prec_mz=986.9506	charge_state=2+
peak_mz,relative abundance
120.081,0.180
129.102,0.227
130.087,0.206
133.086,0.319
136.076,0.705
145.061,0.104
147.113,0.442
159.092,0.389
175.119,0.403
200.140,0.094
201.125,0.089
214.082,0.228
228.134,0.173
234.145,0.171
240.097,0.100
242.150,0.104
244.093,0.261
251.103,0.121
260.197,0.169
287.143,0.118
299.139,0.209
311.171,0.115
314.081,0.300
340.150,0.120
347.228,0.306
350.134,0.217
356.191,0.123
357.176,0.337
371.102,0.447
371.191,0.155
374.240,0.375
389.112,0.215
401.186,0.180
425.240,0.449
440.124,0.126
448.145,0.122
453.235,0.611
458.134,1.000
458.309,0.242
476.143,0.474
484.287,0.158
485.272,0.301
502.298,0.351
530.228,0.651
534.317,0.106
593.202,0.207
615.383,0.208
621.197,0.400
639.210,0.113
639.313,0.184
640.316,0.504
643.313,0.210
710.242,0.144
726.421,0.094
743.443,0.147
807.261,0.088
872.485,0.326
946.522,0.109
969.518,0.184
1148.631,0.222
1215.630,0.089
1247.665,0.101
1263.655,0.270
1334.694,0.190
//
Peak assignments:
m/z 147.113: y1 +K
m/z 260.197: y2 +L
m/z 374.240: y3 +N
m/z 502.298: y4 +Q
m/z 615.383: y5 +I
m/z 743.443: y6 +Q
m/z 872.485: y7 +E
m/z 1148.631: y9 +YL
m/z 1263.655: y10 +D
m/z 1334.694: y11 +A
m/z 389.112: b4
m/z 476.143: b5 +S
m/z 639.210: b6 +Y
m/z 710.242: b7 +A
m/z 129.102: y1-H2O
m/z 130.087: y1-NH3
m/z 485.272: y4-NH3
m/z 726.421: y6-NH3
m/z 484.287: y8-H2O^2
m/z 314.081: b3-H2O
m/z 371.102: b4-H2O
m/z 458.134: b5-H2O
m/z 621.197: b6-H2O
m/z 807.261: b8-H2O
m/z 145.061: SG internal
m/z 200.140: NL-CO internal
m/z 228.134: NL internal
m/z 242.150: QI internal
m/z 251.103: SY internal
m/z 350.134: YAD internal
m/z 356.191: IQN internal
m/z 371.191: LEQ internal
m/z 136.076: imm Y
Match: C[+39.9949]TSGSYADYLEQIQNLK
How sure: favoured, 70%
Lower-ranked matches: other - outside chance, 30%
Measured neutral mass: 1971.887 Da

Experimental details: The study's record names Spodoptera frugiperda and Trichoplusia ni. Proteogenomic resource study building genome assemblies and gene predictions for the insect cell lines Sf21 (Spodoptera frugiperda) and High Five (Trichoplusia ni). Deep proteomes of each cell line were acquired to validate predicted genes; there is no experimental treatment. The sample: strain: Sf21; material: cells; extract: tryptic peptides, high pH reversed-phase prefractionated; method: MaxQuant Andromeda peak list, HCD FTMS. Proteins were cut into peptides with trypsin. Charge deconvolution was applied to those fragments whose charge was readable.